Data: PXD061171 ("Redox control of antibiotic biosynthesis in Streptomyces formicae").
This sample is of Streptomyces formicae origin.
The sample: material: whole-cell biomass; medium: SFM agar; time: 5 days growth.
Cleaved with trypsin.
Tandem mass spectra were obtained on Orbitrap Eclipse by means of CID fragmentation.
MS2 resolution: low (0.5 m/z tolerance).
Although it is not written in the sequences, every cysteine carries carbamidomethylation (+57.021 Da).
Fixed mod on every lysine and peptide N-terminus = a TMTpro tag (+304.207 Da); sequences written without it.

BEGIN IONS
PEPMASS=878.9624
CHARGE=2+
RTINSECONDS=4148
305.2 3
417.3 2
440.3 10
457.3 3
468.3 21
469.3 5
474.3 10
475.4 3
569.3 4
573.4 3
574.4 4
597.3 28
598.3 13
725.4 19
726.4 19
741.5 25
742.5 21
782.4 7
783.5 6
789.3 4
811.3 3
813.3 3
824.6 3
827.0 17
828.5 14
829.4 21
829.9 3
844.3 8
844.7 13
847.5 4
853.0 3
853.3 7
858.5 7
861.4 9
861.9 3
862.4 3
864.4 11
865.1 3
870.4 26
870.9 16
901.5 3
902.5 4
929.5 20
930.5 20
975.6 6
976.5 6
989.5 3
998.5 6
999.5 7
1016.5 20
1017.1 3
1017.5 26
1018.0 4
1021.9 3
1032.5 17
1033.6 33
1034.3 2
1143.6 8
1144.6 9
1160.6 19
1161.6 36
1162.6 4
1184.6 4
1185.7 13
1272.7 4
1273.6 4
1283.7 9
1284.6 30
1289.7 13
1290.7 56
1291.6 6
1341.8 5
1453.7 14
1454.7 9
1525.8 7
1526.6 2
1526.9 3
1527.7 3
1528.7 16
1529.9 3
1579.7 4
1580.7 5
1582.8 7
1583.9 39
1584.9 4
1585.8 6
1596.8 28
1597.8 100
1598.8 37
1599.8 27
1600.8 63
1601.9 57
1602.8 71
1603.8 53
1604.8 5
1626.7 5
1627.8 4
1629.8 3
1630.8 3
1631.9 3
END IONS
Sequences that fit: {"YEQGFSPAVGLER": "99%"}
Elemental formula: C73[13C]7H122N18[15N]2O24 | Precursor mass error: -0.8 ppm | Taxon: Streptomyces formicae | Residues whose order the peaks leave open: P7-A8
What each peak is: 417.3: y3, 474.3: y4, 573.4: y5, 741.5: y7, 828.5: y8, 975.6: y9, 1032.5: y10, 1160.6: y11, 1289.7: y12, 468.3: b1, 597.3: b2, 725.4: b3, 782.4: b4, 929.5: b5, 1016.5: b6, 1184.6: b8, 1283.7: b9, 1453.7: b11, 1582.8: b12, 457.3: y4-NH3, 1143.6: y11-NH3, 1272.7: y12-NH3, 998.5: b6-H2O, 999.5: b6-NH3, 440.3: a1, 569.3: a2, 901.5: a5, 870.9: parent-NH3^2+, 469.3: b1 M+1, 475.4: y4 M+1, 598.3: b2 M+1, 1454.7: b11 M+1